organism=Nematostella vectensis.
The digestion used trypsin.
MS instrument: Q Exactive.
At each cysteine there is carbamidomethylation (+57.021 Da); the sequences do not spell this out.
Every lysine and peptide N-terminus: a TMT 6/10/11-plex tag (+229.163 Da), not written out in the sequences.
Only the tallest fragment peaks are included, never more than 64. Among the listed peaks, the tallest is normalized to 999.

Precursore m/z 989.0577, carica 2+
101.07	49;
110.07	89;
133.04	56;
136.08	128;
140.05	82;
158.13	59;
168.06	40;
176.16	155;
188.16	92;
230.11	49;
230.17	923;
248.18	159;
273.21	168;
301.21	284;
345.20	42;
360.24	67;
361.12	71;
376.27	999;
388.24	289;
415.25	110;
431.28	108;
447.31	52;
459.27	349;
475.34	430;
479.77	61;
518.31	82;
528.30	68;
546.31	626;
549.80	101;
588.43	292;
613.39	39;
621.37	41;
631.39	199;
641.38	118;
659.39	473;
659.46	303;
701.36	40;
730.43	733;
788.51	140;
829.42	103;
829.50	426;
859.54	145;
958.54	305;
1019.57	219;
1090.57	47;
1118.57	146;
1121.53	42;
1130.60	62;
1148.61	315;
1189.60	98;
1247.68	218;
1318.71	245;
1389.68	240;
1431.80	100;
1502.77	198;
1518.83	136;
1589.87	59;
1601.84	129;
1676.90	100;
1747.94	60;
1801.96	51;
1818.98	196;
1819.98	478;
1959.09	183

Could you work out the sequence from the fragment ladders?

For precursor m/z 989.0577 and charge 2+: neutral mass 1976.101 Da.

With water plus a proton (19.018) as the starting point, the y ladder from the C-terminus reads:
y1 376.27: +357.25 = K(+229.16)
y2 475.34: +99.07 = V
y3 588.43: +113.09 = L/I
y4 659.46: +71.03 = A
y5 788.51: +129.05 = E
y6 859.54: +71.03 = A
y7 1019.57: +160.03 = C(+57.02)
y8 1148.61: +129.04 = E
y9 1247.68: +99.07 = V
y10 1318.71: +71.03 = A
y11 1431.80: +113.09 = L/I
y12 1518.83: +87.03 = S
y13 1589.87: +71.04 = A
y14 1676.90: +87.03 = S
What is left from the last y ion to MH+: 300.21 = A with the terminal +229.16

b series | from N-terminus | start H+ (1.007):
b1 301.21: +300.20 = A with the terminal +229.16
b2 388.24: +87.03 = S
b3 459.27: +71.03 = A
b4 546.31: +87.04 = S
b5 659.39: +113.08 = L/I
b6 730.43: +71.04 = A
b7 829.50: +99.07 = V
b8 958.54: +129.04 = E
b9 1118.57: +160.03 = C(+57.02)
b10 1189.60: +71.03 = A
b12 1389.68: +200.08 = perhaps A + E (order unknown)
b13 1502.77: +113.09 = L/I
b14 1601.84: +99.07 = V
Spacing between the final b ion and MH+ minus water: 357.26 = K(+229.16)

The sequence assigned to this spectrum is ASASIAVECAEALVK, and its computed mass is 1976.102 Da. Telling L from I takes more than these masses.

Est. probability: 99%
Fragment matches: y1 = 376.27; whole tag = 230.17; b6 = 730.43; b4 = 546.31; b5 = 659.39; y2 = 475.34; b7 = 829.50; b3 = 459.27; y8 = 1148.61; b8 = 958.54; y4 = 659.46; y3 = 588.43; b2 = 388.24; b1 = 301.21; y10 = 1318.71; b12 = 1389.68; y7 = 1019.57; y9 = 1247.68; a5 = 631.39; b13 = 1502.77; a1 = 273.21; b9 = 1118.57; y6 = 859.54; y5 = 788.51; y12 = 1518.83; b14 = 1601.84; b5-H2O = 641.38; a3 = 431.28; y11 = 1431.80; y14 = 1676.90; b10 = 1189.60; a4 = 518.31; int. ECA = 361.12; b4-H2O = 528.30; a2 = 360.24; y8-H2O = 1130.60; y13 = 1589.87; immonium C(cam) = 133.04; a9 = 1090.57